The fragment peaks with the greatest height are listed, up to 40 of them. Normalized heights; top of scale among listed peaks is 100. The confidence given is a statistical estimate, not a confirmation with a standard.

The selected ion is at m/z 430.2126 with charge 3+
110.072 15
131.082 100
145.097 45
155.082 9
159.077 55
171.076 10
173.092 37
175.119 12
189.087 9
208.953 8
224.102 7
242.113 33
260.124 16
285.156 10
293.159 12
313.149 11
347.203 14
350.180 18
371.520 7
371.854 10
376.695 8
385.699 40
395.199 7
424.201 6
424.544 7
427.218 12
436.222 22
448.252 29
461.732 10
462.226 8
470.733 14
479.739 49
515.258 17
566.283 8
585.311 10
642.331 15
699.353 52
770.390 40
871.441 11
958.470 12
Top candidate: SATASTAGGHTATR (99%)
Chemical formula: C50H85N19O21
Calculated monoisotopic mass: 1287.6167 Da
Precursor mass error: -0.6 ppm
Backbone bonds with an ion: 11 of 13
Source protein: Type VI secretion system effector, Hcp1 family protein (C7S16_4038, A0AAW9D620)
Location: 40-53
Matched peaks:
110.072 15 imm H
131.082 100 a2
145.097 45 AT-CO internal
155.082 9 AT-H2O internal
159.077 55 b2
171.076 10 ST-H2O internal
173.092 37 AT internal
175.119 12 y1
189.087 9 ST internal
208.953 8 n/a
224.102 7 n/a
242.113 33 b3-H2O
260.124 16 b3
285.156 10 n/a
293.159 12 y5²⁺
313.149 11 b4-H2O
347.203 14 y3
350.180 18 y7²⁺
371.520 7 n/a
371.854 10 n/a
376.695 8 y8-H2O²⁺
385.699 40 y8²⁺
395.199 7 n/a
424.201 6 n/a
424.544 7 n/a
427.218 12 y9-H2O²⁺
436.222 22 y9²⁺
448.252 29 y4
461.732 10 n/a
462.226 8 n/a
470.733 14 y10-H2O²⁺
479.739 49 y10²⁺
515.258 17 y11²⁺
566.283 8 n/a
585.311 10 y5
642.331 15 y6
699.353 52 y7
770.390 40 y8
871.441 11 y9
958.470 12 y10

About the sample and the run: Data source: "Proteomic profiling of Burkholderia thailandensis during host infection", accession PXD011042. The study's record names Homo sapiens and Burkholderia thailandensis. The sample: extract: total lysate (input); fraction: gel band 10. Digestion: trypsin. Instrument used: Q Exactive.